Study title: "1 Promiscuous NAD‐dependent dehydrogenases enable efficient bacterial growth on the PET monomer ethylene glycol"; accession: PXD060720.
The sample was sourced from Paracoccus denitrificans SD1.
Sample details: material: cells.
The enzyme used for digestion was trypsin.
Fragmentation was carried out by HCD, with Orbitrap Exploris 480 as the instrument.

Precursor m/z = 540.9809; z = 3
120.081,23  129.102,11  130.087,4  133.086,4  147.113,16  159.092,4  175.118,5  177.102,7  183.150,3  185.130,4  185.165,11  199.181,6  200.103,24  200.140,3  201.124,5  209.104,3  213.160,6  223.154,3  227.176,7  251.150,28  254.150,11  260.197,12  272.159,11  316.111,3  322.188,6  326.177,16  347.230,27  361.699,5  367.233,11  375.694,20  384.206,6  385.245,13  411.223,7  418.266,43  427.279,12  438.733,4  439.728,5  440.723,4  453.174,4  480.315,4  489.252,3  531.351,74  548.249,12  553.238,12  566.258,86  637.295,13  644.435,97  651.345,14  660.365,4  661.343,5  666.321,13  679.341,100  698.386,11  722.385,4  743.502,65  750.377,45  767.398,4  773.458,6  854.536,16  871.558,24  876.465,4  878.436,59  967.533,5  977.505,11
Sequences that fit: {"IHAEDIAQVLLASIK": 0.99}
Modifications: none | Molecular formula: C73H125N19O22 | Monoisotopic mass: 1619.9247 Da | Share of listed intensity explained: 82% | Protein match: NAD-dependent epimerase/dehydratase (Pden_0402, A1AZ22) | Protein positions: 182-196 | Neutral mass: 1619.921 Da | Residues the ladder does not order: I1-H2, E4-D5
Fragment matches: 147.113 [y1], 260.197 [y2], 347.230 [y3], 418.266 [y4], 531.351 [y5], 644.435 [y6], 743.502 [y7], 871.558 [y8], 251.150 [b2], 322.188 [b3], 566.258 [b5], 679.341 [b6], 750.377 [b7], 375.694 [b7++], 878.436 [b8], 977.505 [b9], 489.252 [b9++], 129.102 [y1-H2O], 130.087 [y1-NH3], 201.124 [y4-NH3++], 854.536 [y8-NH3], 427.279 [y8-H2O++], 548.249 [b5-H2O], 223.154 [a2], 651.345 [a6], 722.385 [a7], 185.130 [int IA], 185.165 [int VL-CO], 199.181 [int LL-CO], 200.103 [int AQ], 209.104 [int HA], 213.160 [int VL], 227.176 [int LL], 254.150 [int LAS-H2O], 272.159 [int LAS], 385.245 [int LLAS], 453.174 [int HAED]